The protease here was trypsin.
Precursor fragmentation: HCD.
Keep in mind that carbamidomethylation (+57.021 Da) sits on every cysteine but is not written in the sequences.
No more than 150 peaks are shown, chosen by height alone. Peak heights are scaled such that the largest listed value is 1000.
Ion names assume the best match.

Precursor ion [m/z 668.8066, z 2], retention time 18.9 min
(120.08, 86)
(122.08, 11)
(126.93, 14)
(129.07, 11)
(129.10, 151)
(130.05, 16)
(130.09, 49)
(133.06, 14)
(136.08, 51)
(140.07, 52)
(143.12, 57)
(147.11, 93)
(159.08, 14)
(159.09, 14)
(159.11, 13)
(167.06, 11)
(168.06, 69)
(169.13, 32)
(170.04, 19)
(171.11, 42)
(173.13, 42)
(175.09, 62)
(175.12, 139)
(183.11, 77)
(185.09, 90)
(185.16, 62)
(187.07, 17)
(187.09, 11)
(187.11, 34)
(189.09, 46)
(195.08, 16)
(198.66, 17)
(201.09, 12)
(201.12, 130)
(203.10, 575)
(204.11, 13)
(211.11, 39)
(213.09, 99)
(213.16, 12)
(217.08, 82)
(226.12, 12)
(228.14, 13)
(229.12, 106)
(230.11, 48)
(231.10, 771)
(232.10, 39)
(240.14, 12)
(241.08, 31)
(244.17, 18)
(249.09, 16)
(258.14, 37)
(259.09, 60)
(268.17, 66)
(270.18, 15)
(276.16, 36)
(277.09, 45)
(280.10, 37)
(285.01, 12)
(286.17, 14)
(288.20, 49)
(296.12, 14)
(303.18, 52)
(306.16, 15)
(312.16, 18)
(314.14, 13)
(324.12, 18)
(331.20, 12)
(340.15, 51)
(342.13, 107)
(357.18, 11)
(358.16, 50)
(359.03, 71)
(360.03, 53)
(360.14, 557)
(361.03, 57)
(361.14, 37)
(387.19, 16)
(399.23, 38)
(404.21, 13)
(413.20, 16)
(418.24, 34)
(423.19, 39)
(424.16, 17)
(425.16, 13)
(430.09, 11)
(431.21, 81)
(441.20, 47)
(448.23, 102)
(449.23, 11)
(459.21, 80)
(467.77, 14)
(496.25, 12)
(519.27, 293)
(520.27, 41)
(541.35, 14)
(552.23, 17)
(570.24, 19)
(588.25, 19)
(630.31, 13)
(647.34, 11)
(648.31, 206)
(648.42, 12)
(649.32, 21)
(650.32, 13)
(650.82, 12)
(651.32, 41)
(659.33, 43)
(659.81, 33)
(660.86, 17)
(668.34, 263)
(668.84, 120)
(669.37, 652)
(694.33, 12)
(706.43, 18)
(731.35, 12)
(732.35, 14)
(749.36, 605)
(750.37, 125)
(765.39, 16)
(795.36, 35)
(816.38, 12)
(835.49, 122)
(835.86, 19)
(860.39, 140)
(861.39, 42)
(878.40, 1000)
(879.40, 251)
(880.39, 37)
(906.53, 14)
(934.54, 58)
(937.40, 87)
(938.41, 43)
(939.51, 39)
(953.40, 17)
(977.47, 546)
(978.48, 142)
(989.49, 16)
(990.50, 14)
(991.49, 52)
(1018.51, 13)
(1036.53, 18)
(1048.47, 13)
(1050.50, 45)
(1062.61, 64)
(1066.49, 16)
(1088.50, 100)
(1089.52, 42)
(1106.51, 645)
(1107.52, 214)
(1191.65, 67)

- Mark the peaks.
  y1 +R (175.12), y2 +L (288.20), y3 +C (448.23), y4 +A (519.27), y5 +E (648.31), y6 +T (749.36), y7 +E (878.40), y8 +V (977.47), y9 +E (1106.51), b2 +TE (231.10), b3 +E (360.14), b4 +V (459.21), b5 +E (588.25), y3-17 (431.21), y5-18 (630.31), y6-18 (731.35), y7-18 (860.39), y9-18 (1088.50), b2-18 (213.09), b3-18 (342.13), b4-18 (441.20), b5-18 (570.24), a2 (203.10), int EA (201.09), int EV-28 (201.12), int EV-18 (211.11), int EV (229.12), int EE-18 (241.08), int EE (259.09), int EEV-18 (340.15), int EEV (358.16), a2 M+1 (204.11), b2 M+1 (232.10), b3 M+1 (361.14), y3 M+1 (449.23), y4 M+1 (520.27), y5 M+1 (649.32), y5 M+2 (650.32), y6 M+1 (750.37), y7 M+1 (879.40), y8 M+1 (978.48), y9-18 M+1 (1089.52), y9 M+1 (1107.52)

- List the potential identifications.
  TEEVETEACLR (0.99)
Probably co-isolated: IREPPIEVQEK/2 at m/z 669.38, with y1 (147.11), y2 (276.16), b3 (399.23), y3 (404.21), b6 (706.43), b8 (934.54), y8 (939.51)